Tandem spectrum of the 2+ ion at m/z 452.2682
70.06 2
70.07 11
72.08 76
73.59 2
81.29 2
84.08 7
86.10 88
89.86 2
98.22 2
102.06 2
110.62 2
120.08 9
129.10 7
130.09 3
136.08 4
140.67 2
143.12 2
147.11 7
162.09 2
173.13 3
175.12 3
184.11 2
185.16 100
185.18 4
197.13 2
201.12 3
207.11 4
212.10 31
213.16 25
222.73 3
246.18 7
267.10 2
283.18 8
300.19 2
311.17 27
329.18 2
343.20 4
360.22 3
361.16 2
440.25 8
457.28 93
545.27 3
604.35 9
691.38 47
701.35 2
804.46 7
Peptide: VLSFPNVK (high)
PTMs: none
Molecular formula: C43H70N10O11
Theoretical neutral mass: 902.5226 Da
Matched intensity: 91%
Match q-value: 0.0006
Measured neutral mass: 902.522 Da
Order taken from the database: none
Annotation:
- y(1), 147.11
- y(2), 246.18
- y(3), 360.22
- y(4), 457.28
- y(5), 604.35
- y(6), 691.38
- y(7), 804.46
- b(2), 213.16
- b(3), 300.19
- y(1)-H2O, 129.10
- y(1)-NH3, 130.09
- y(3)-NH3, 343.20
- y(4)-NH3, 440.25
- a(2), 185.16
- int. LS-CO, 173.13
- int. PN-CO, 184.11
- int. LS, 201.12
- int. PN, 212.10
- int. PNV, 311.17
- immonium P, 70.07
- immonium V, 72.08
- immonium K-NH3, 84.08
- immonium L/I, 86.10
- immonium F, 120.08

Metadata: Species of origin: Verticillium dahliae JR2. Sample conditions: strain: JR2; material: mycelium; medium: potato dextrose medium; time: 72 h growth; extract: GFP-Trap affinity pull-down. The proteins were cleaved with trypsin. Recorded on Q Exactive HF. The software merged each recognised isotope cluster into one peak at charge 1.